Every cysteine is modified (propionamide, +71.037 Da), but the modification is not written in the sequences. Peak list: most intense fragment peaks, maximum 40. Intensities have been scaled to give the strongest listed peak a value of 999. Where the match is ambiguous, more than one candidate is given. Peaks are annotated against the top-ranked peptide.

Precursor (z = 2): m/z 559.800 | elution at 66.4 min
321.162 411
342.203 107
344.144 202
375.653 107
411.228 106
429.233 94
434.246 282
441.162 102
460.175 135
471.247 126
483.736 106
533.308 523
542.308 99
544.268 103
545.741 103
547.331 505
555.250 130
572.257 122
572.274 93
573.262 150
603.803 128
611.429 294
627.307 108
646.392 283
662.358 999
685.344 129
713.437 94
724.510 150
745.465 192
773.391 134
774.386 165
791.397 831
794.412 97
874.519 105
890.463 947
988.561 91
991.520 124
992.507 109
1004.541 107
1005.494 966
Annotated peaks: 321.162 is y2, 434.246 is y3, 547.331 is y4, 662.358 is y5, 791.397 is y6, 890.463 is y7, 1005.494 is y8, 572.257 is b5, 685.344 is b6, 773.391 is y6-H2O, 774.386 is y6-NH3, 544.268 is a5, 342.203 is int. DIL, 344.144 is int. DVE, 471.247 is int. EDIL
Peptide: IDVEDILCK
ID confidence: 0.99
Formula: C48H83N11O17S
Theoretical neutral mass: 1117.5689 Da
Explained intensity: 62%
Backbone bonds with an ion: 7 of 8
From protein: TBC1 domain family member 15 (TBC1D15, Q8TC07)
Protein positions: 598-606
Residues the ladder does not order: C8-K9

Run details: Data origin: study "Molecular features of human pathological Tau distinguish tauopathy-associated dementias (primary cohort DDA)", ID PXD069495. Organism: Homo sapiens. The sample: material: cerebral cortex; clinical group: Alzheimer disease; extract: sarkosyl-insoluble fraction. Proteins were digested with trypsin. Run on timsTOF Pro.